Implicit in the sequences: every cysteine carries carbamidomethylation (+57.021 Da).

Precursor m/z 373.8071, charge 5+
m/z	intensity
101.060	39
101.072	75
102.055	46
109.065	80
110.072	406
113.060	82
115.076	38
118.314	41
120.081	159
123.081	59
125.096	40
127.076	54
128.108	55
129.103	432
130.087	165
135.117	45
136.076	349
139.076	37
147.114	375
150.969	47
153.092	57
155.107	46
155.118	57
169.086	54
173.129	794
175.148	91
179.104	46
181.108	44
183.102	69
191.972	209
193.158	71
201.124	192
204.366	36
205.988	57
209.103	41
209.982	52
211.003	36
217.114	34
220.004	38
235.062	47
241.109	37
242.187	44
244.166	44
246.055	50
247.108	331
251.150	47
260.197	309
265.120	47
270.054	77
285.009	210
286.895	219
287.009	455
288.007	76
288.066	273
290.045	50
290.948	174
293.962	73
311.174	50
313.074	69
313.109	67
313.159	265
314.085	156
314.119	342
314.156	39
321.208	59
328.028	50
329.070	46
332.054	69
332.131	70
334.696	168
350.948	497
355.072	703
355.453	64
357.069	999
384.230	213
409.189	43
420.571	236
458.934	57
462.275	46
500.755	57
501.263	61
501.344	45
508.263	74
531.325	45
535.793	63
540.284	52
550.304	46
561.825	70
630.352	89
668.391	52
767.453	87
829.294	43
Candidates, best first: {"TVEYLHAQGVVHRDLK": "very strong"}
Modifications: none; Molecular formula: C83H133N25O24; Calculated mass: 1863.9955 Da; Backbone bonds with an ion: 9 of 15; Protein: Ribosomal protein S6 kinase alpha-3 (RPS6KA3, P51812); Residues whose order the peaks leave open: T1-V2, E3-L5, A7-Q8, G9-V10, R13-D14
Assigned peaks: 101.072 (immonium Q); 102.055 (immonium E); 110.072 (immonium H); 129.103 (y1-H2O); 130.087 (y1-NH3); 136.076 (immonium Y); 147.114 (y1); 173.129 (a2); 201.124 (b2); 242.187 (y2-H2O); 260.197 (y2); 334.696 (y5²⁺); 384.230 (y6²⁺); 420.571 (y11³⁺); 462.275 (y8²⁺); 508.263 (internal VHRD); 531.325 (y4); 561.825 (y10²⁺); 630.352 (y11²⁺); 668.391 (y5); 767.453 (y6)

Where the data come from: Sample: Homo sapiens. Sample conditions: material: colorectal tissue, microdissected cells (FFPE); clinical group: cancer. The sample was digested using trypsin. The peptide ions were fragmented by HCD.